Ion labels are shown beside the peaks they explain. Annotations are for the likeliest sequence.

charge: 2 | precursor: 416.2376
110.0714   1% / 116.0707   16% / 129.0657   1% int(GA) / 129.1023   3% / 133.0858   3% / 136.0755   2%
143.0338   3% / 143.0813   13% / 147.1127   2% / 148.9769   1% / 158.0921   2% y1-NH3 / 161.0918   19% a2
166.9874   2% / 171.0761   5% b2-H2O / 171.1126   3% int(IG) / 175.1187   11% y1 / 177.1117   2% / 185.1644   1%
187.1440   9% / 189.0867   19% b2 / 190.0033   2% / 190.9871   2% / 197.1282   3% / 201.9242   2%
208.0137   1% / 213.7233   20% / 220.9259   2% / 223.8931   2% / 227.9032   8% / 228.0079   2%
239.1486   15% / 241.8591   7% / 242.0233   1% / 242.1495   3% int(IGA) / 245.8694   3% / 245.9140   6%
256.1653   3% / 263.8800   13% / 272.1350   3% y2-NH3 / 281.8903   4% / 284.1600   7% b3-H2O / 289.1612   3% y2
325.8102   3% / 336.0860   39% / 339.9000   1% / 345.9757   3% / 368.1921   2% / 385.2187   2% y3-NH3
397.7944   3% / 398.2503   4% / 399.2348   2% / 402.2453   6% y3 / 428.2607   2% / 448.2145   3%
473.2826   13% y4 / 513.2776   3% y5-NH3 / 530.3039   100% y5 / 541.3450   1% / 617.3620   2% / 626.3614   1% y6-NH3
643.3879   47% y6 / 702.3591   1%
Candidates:
- STIGALNR: 99%
PTMs: none | Bond coverage: 6 of 7 | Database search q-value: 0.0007 | Source protein: General secretion pathway protein G (hofG, P73704)

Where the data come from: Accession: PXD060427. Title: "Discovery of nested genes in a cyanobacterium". Organism: Synechocystis sp. PCC 6803. Digestion was done with trypsin. The experiment used Q Exactive HF as its mass spectrometer. The peak lists were processed by MaxQuant, which moves fragments of known charge to their 1+ m/z.